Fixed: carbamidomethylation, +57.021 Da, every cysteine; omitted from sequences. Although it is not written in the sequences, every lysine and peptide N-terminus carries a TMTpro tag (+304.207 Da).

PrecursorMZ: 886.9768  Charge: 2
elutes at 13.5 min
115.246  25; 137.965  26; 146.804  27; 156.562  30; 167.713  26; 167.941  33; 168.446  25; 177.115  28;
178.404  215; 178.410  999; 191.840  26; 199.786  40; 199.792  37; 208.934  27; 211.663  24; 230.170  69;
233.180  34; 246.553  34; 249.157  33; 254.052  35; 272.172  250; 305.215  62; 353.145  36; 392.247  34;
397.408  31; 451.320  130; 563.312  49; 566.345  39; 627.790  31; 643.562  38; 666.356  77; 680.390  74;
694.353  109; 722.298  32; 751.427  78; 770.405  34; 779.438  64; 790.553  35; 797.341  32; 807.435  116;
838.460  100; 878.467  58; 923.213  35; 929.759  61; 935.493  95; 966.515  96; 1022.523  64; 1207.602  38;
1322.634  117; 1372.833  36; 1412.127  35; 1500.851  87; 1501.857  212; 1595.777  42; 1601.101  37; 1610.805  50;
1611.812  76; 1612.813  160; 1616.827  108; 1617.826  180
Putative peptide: SGNMIQSANDK [99%]
Mods: only the fixed ones
Calculated monoisotopic mass: 1771.9384 Da
Share of listed intensity explained: 29%
Bond coverage: 9 of 10
Organism: Homo sapiens
Measured neutral mass: 1771.939 Da
Residues whose order the peaks leave open: G2-N3
Ion assignments: 451.320 -> y1, 566.345 -> y2, 680.390 -> y3, 751.427 -> y4, 838.460 -> y5, 966.515 -> y6, 392.247 -> b1, 563.312 -> b3, 694.353 -> b4, 807.435 -> b5, 935.493 -> b6, 1022.523 -> b7, 1207.602 -> b9, 1322.634 -> b10, 666.356 -> a4, 779.438 -> a5, 878.467 -> prec-NH3^2+, 305.215 -> cleaved tag

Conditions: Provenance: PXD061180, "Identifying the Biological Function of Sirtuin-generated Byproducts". Origin (species): Homo sapiens. Proteolysis was carried out with trypsin. Instrument: Orbitrap Fusion Lumos; fragmentation: HCD.